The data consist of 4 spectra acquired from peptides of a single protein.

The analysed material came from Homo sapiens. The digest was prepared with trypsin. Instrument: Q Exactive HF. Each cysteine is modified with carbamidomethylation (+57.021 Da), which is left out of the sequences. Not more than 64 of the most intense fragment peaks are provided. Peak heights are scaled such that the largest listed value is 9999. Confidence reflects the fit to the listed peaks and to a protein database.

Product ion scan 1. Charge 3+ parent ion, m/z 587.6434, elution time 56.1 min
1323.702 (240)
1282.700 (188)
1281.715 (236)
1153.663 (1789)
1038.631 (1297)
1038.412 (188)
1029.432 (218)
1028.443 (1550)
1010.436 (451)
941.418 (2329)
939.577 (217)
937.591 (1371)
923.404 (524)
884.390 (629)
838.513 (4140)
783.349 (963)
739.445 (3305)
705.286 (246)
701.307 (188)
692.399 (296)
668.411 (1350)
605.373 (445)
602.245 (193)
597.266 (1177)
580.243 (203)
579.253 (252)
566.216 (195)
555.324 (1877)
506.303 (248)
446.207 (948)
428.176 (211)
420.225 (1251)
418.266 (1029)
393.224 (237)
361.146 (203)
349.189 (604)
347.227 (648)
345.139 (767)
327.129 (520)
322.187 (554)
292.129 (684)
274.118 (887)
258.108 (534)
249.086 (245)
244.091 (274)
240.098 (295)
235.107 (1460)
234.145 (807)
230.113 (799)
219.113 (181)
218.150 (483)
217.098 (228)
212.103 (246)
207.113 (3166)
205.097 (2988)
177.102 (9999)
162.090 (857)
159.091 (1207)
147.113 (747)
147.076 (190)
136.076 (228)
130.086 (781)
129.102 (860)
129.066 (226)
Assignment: GFSSTQDTVVALHALSK
Posterior probability: 99%
Explained peaks:
1323.702 (240) = ?
1282.700 (188) = ?
1281.715 (236) = y12
1153.663 (1789) = y11
1038.631 (1297) = y10
1038.412 (188) = ?
1029.432 (218) = ?
1028.443 (1550) = ?
1010.436 (451) = ?
941.418 (2329) = ?
939.577 (217) = ?
937.591 (1371) = y9
923.404 (524) = b9
884.390 (629) = ?
838.513 (4140) = y8
783.349 (963) = ?
739.445 (3305) = y7
705.286 (246) = b7-H2O
701.307 (188) = ?
692.399 (296) = ?
668.411 (1350) = y6
605.373 (445) = ?
602.245 (193) = ?
597.266 (1177) = ?
580.243 (203) = ?
579.253 (252) = ?
566.216 (195) = ?
555.324 (1877) = y5
506.303 (248) = ?
446.207 (948) = ?
428.176 (211) = ?
420.225 (1251) = ?
418.266 (1029) = y4
393.224 (237) = internal-ALHA
361.146 (203) = b4-H2O
349.189 (604) = ?
347.227 (648) = y3
345.139 (767) = internal-TQD
327.129 (520) = internal-TQD-H2O
322.187 (554) = internal-ALH
292.129 (684) = b3
274.118 (887) = b3-H2O
258.108 (534) = ?
249.086 (245) = ?
244.091 (274) = internal-QD
240.098 (295) = ?
235.107 (1460) = internal-FS
234.145 (807) = y2
230.113 (799) = internal-TQ
219.113 (181) = ?
218.150 (483) = ?
217.098 (228) = internal-FS-H2O
212.103 (246) = internal-TQ-H2O
207.113 (3166) = internal-FS-CO
205.097 (2988) = b2
177.102 (9999) = a2
162.090 (857) = ?
159.091 (1207) = ?
147.113 (747) = y1
147.076 (190) = ?
136.076 (228) = ?
130.086 (781) = y1-NH3
129.102 (860) = y1-H2O
129.066 (226) = ?

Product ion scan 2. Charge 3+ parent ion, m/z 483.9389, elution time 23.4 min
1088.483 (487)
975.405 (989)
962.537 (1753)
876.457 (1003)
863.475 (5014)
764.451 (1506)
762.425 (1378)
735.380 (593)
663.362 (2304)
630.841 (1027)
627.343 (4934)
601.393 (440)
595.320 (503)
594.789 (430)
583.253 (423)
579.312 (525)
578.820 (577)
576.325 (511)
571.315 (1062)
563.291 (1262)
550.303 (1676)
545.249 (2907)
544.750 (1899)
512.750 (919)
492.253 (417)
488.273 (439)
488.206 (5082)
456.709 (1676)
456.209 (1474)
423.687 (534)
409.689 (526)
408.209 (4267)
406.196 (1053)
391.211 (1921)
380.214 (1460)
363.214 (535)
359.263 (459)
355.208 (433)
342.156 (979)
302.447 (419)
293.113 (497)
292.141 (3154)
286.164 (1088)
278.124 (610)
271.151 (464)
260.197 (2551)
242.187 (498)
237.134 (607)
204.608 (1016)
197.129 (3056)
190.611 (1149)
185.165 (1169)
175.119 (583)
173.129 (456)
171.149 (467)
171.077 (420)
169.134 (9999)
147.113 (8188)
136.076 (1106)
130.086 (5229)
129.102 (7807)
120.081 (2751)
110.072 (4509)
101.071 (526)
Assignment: PVPGHVTVSICRK
Posterior probability: 99%
Explained peaks:
1088.483 (487) = ?
975.405 (989) = ?
962.537 (1753) = y8
876.457 (1003) = ?
863.475 (5014) = y7
764.451 (1506) = ?
762.425 (1378) = y6
735.380 (593) = ?
663.362 (2304) = y5
630.841 (1027) = ?
627.343 (4934) = y11^2+
601.393 (440) = ?
595.320 (503) = ?
594.789 (430) = ?
583.253 (423) = ?
579.312 (525) = ?
578.820 (577) = y10^2+
576.325 (511) = y4
571.315 (1062) = ?
563.291 (1262) = ?
550.303 (1676) = y9^2+
545.249 (2907) = ?
544.750 (1899) = ?
512.750 (919) = ?
492.253 (417) = internal-PGHVT
488.273 (439) = ?
488.206 (5082) = ?
456.709 (1676) = ?
456.209 (1474) = ?
423.687 (534) = ?
409.689 (526) = ?
408.209 (4267) = ?
406.196 (1053) = ?
391.211 (1921) = internal-VPGH
380.214 (1460) = ?
363.214 (535) = ?
359.263 (459) = ?
355.208 (433) = ?
342.156 (979) = ?
302.447 (419) = ?
293.113 (497) = ?
292.141 (3154) = internal-PGH
286.164 (1088) = ?
278.124 (610) = ?
271.151 (464) = ?
260.197 (2551) = ?
242.187 (498) = ?
237.134 (607) = internal-HV
204.608 (1016) = ?
197.129 (3056) = b2
190.611 (1149) = ?
185.165 (1169) = ?
175.119 (583) = ?
173.129 (456) = ?
171.149 (467) = ?
171.077 (420) = ?
169.134 (9999) = a2
147.113 (8188) = y1
136.076 (1106) = ?
130.086 (5229) = y1-NH3
129.102 (7807) = y1-H2O
120.081 (2751) = ?
110.072 (4509) = immonium H
101.071 (526) = ?

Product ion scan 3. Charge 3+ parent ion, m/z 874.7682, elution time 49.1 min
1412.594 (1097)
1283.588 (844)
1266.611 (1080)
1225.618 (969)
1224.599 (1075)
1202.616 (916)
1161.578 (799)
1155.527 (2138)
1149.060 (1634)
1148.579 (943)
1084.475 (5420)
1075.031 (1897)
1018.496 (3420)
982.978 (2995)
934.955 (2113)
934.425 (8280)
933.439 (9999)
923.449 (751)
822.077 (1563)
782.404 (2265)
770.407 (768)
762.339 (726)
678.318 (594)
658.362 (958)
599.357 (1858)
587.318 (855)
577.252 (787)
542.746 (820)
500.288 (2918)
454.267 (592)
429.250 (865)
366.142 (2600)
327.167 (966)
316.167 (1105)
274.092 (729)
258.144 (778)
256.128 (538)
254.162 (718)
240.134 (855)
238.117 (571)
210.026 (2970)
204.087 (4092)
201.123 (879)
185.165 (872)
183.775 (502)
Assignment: ASPAFLAVPVEKEQAPHCICANGR
Posterior probability: 99%
Explained peaks:
1412.594 (1097) = y12
1283.588 (844) = y11
1266.611 (1080) = ?
1225.618 (969) = ?
1224.599 (1075) = b23^2+
1202.616 (916) = ?
1161.578 (799) = ?
1155.527 (2138) = y10
1149.060 (1634) = ?
1148.579 (943) = y20^2+
1084.475 (5420) = y9
1075.031 (1897) = y19^2+
1018.496 (3420) = y18^2+
982.978 (2995) = y17^2+
934.955 (2113) = ?
934.425 (8280) = ?
933.439 (9999) = y16^2+
923.449 (751) = ?
822.077 (1563) = y22^3+
782.404 (2265) = ?
770.407 (768) = ?
762.339 (726) = y13-NH3^2+
678.318 (594) = ?
658.362 (958) = b7
599.357 (1858) = internal-PAFLAV
587.318 (855) = b6
577.252 (787) = y5
542.746 (820) = y9^2+
500.288 (2918) = internal-PAFLA
454.267 (592) = internal-PVEK
429.250 (865) = internal-PAFL
366.142 (2600) = ?
327.167 (966) = b4
316.167 (1105) = internal-PAF
274.092 (729) = ?
258.144 (778) = internal-EK
256.128 (538) = b3
254.162 (718) = ?
240.134 (855) = internal-EK-H2O
238.117 (571) = b3-H2O
210.026 (2970) = ?
204.087 (4092) = ?
201.123 (879) = ?
185.165 (872) = ?
183.775 (502) = ?

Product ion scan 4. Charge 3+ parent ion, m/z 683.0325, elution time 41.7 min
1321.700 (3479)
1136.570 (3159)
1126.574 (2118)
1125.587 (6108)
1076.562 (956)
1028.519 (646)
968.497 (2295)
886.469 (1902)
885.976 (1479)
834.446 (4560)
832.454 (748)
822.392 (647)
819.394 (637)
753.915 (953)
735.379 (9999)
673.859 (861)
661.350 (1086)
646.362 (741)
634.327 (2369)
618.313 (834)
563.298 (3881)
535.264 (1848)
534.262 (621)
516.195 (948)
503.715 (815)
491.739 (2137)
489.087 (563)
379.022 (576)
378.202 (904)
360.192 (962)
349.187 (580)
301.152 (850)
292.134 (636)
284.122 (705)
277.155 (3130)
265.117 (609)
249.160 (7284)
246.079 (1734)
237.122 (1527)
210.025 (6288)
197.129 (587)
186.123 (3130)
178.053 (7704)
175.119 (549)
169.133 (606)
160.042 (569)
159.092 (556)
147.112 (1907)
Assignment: LYTYGKPVPGHVTVSICR
Posterior probability: 99%
Explained peaks:
1321.700 (3479) = y12
1136.570 (3159) = ?
1126.574 (2118) = ?
1125.587 (6108) = y10
1076.562 (956) = b10
1028.519 (646) = y9
968.497 (2295) = ?
886.469 (1902) = ?
885.976 (1479) = y16^2+
834.446 (4560) = y7
832.454 (748) = ?
822.392 (647) = ?
819.394 (637) = ?
753.915 (953) = y14^2+
735.379 (9999) = y6
673.859 (861) = ?
661.350 (1086) = y12^2+
646.362 (741) = ?
634.327 (2369) = y5
618.313 (834) = ?
563.298 (3881) = y10^2+
535.264 (1848) = y4
534.262 (621) = ?
516.195 (948) = ?
503.715 (815) = ?
491.739 (2137) = ?
489.087 (563) = ?
379.022 (576) = ?
378.202 (904) = b3
360.192 (962) = b3-H2O
349.187 (580) = internal-YGK
301.152 (850) = ?
292.134 (636) = ?
284.122 (705) = ?
277.155 (3130) = b2
265.117 (609) = internal-YT
249.160 (7284) = a2
246.079 (1734) = ?
237.122 (1527) = internal-YT-CO
210.025 (6288) = ?
197.129 (587) = internal-PV
186.123 (3130) = internal-GK
178.053 (7704) = ?
175.119 (549) = y1
169.133 (606) = internal-PV-CO
160.042 (569) = ?
159.092 (556) = ?
147.112 (1907) = ?

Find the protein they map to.
Alpha-2-macroglobulin (A2M, P01023).

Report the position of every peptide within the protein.
LYTYGKPVPGHVTVSICR (253-270), PVPGHVTVSICRK (259-271), ASPAFLAVPVEKEQAPHCICANGR (830-853), GFSSTQDTVVALHALSK (1247-1263).

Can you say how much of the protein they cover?
They cover 60 of 1474 residues (4%).